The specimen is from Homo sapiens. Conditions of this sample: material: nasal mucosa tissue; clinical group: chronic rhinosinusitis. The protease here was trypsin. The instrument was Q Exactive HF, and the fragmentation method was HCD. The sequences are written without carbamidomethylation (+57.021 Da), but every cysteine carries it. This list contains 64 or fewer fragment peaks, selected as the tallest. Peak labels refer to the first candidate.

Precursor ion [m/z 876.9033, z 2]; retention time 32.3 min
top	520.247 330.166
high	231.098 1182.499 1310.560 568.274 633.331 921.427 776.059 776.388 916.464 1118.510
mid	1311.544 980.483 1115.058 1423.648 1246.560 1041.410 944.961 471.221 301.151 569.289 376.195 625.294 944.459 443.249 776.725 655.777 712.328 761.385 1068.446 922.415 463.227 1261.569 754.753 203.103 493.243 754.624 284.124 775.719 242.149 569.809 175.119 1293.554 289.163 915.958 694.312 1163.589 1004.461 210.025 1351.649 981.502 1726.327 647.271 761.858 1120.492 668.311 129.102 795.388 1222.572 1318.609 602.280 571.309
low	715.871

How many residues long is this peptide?
Its length is 15 residues.

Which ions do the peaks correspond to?
y1 +R	175.119
y2 +N	289.163
y3 +S	376.195
y4 +S	463.227
y5 +G	520.247
y6 +I	633.331
y7 +Q	761.385
y8 +C	921.427
y9 +M[+15.9949]	1068.446
y10 +N	1182.499
y11 +Q	1310.560
y11 2+	655.777
y12 +L	1423.648
y12 2+	712.328
y13 2+ +V	761.858
b2 +TE	231.098
b3 +V	330.166
b4 +L	443.249
b5 +Q	571.309
y9-CH4SO	1004.461
y11-CH4SO	1246.560
y11-NH3 2+	647.271
a2	203.103
internal LQ	242.149

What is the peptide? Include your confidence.
TEVLQNM[+15.9949]CQIGSSNR, probability 0.99